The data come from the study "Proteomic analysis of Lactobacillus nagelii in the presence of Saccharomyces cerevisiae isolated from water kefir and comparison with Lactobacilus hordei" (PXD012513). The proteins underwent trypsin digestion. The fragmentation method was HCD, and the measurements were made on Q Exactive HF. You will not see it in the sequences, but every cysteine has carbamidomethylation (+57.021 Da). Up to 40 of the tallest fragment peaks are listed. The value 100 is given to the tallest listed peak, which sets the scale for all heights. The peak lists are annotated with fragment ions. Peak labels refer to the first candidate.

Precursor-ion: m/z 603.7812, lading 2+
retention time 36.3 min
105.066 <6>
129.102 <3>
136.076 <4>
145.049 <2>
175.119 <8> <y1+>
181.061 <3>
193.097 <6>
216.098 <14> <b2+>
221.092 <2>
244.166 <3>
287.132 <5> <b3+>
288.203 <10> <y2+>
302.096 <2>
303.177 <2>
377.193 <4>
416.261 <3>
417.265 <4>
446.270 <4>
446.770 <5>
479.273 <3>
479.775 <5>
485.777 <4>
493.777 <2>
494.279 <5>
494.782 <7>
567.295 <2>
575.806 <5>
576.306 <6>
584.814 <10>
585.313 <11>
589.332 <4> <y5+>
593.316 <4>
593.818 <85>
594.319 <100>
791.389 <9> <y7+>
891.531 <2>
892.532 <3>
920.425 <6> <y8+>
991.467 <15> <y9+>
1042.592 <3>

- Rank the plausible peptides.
  SQAESDSVDIR (firm)

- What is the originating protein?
  Translation initiation factor IF-2 (infB, A0A3S6QUA8, Liquorilactobacillus hordei), residues 659 to 669.

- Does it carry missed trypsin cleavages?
  None were missed.

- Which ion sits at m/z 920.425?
  Identity of m/z 920.425: y8+ - the last 8 residues (ESDSVDIR), charge 1+.